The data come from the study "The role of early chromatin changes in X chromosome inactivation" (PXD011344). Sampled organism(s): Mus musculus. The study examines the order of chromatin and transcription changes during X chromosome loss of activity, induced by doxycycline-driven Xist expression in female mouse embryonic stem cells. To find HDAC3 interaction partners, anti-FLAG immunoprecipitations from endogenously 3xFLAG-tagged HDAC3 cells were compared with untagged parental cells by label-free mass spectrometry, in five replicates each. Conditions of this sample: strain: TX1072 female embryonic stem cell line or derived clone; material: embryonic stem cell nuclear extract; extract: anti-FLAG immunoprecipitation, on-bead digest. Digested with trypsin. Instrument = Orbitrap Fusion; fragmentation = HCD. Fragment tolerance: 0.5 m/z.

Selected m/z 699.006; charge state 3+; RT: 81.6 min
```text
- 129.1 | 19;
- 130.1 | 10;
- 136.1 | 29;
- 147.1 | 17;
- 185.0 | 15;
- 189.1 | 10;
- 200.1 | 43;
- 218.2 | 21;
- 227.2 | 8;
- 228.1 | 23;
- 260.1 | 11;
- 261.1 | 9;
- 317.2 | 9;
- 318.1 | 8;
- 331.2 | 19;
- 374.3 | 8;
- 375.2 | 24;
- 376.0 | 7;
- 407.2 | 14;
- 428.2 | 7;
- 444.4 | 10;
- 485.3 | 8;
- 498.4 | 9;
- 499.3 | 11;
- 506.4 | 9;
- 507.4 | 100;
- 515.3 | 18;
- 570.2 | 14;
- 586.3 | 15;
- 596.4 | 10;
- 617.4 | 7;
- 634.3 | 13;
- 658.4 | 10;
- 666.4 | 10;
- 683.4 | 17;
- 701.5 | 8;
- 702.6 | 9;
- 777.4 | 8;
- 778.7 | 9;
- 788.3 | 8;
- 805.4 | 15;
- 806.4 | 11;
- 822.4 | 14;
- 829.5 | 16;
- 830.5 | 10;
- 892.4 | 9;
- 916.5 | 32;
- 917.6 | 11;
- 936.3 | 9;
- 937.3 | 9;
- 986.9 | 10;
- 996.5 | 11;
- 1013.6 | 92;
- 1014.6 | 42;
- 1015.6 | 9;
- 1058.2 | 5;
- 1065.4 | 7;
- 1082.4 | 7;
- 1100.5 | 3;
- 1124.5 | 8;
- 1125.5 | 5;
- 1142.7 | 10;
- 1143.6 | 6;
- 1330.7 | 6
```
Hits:
#1 NLFMQMGMEPSENAAIIAK, confident
Mods: none; Formula: C90H147N23O28S3; Intensity explained: 66%; Bonds covered: 15 of 18; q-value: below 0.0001; From protein: Neurabin-1 (Ppp1r9a, H3BJD6); Protein positions: 68-86; Precursor neutral mass: 2093.996 Da; Order not shown by the fragments: N1-L2, M4-Q5, E12-N13
Identified fragments:
147.1  y1
218.2  y2
331.2  y3
444.4  y4
515.3  y5
586.3  y6
829.5  y8
916.5  y9
1013.6  y10
507.4  y10(2+)
1142.7  y11
1330.7  y13
228.1  b2
375.2  b3
634.3  b5
822.4  b7
1082.4  b9
129.1  y1-18
683.4  y7-17
996.5  y10-17
617.4  b5-17
805.4  b7-17
1065.4  b9-17
200.1  a2 or y2-18
498.4  y10-18(2+) or y5-17
376.0  b3+i
830.5  y8+i
917.6  y9+i
1014.6  y10+i
1143.6  y11+i